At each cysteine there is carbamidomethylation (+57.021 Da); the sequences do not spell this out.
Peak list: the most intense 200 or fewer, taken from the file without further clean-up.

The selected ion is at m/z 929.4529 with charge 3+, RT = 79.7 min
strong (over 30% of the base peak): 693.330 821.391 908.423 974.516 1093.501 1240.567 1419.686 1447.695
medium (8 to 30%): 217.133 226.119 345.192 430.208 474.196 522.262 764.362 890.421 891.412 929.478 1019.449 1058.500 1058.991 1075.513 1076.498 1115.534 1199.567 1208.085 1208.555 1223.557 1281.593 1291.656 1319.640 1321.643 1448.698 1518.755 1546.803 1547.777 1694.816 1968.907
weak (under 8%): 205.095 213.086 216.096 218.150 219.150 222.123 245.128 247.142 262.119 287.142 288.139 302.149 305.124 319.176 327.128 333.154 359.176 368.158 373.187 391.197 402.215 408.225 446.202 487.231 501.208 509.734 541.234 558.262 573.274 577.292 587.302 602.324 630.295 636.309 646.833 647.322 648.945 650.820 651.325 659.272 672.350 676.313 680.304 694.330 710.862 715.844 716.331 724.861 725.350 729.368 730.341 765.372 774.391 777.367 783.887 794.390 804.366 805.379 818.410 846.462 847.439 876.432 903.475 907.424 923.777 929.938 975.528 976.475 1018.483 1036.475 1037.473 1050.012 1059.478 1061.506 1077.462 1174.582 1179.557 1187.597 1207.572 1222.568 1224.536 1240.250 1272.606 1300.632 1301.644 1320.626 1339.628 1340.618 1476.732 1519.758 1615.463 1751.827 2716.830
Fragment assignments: 218.150: y(2)+ | 408.225: y(3)+ | 522.262: y(4)+ | 636.309: y(5)+ | 693.330: y(6)+ | 764.362: y(7)+ | 821.391: y(8)+ | 908.423: y(9)+ | 1036.475: y(10)+ | 1093.501: y(11)+ | 1240.567: y(12)+ | 1339.628: y(13)+ | 1968.907: y(18)+ | 1058.500: y(19)++ | 1207.572: y(22)++ | 226.119: b(3)+ | 373.187: b(4)+ | 430.208: b(5)+ | 558.262: b(6)+ | 818.410: b(8)+ | 974.516: b(9)+ | 1300.632: b(12)+ | 650.820: b(12)++ | 1447.695: b(13)+ | 1546.803: b(14)+ | 847.439: b(15)++ | 1320.626: b(25)++ | 391.197: y(3)-NH3+ | 676.313: y(6)-NH3+ | 804.366: y(8)-NH3+ | 890.421: y(9)-H2O+ | 891.412: y(9)-NH3+ | 446.202: y(9)-NH3++ | 1018.483: y(10)-H2O+ | 1019.449: y(10)-NH3+ | 509.734: y(10)-H2O++ | 1075.513: y(11)-H2O+ | 1222.568: y(12)-H2O+ | 1223.557: y(12)-NH3+ | 1321.643: y(13)-H2O+ | 976.475: y(18)-NH3++ | 1272.606: y(23)-NH3++ | 541.234: b(6)-NH3+ | 715.844: b(13)-NH3++ | 345.192: a(4)+ | 402.215: a(5)+ | 923.777: precursor-NH3+++ | 205.095: int FG | 213.086: int PD | 216.096: int QS | 217.133: int PF-CO | 219.150: int FV-CO | 245.128: int PF | 247.142: int FV | 262.119: int NF | 302.149: int GPF | 305.124: int NW(kyn) | 327.128: int PDN | 333.154: int FGQ | 474.196: int PDNF | 694.330: y(6)+ 13C | 765.372: y(7)+ 13C | 975.528: b(9)+ 13C | 1037.473: y(10)+ 13C | 1301.644: b(12)+ 13C | 1448.698: b(13)+ 13C
First choice: AGPFGQLFRPDNFVFGQSGAGNNW(kyn)AK
Match confidence: high
Alternative assignments: none
Modifications: oxidation to kynurenine on W24
Mass error: +0.3 ppm
Share of listed intensity explained: 68%
Backbone bonds with an ion: 21 of 25
Protein match: Tubulin beta chain (SMACR_00640, A0A8S8ZB69)

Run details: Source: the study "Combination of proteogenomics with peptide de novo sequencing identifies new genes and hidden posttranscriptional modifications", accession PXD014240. The sample was prepared from Sordaria macrospora. Digested with trypsin.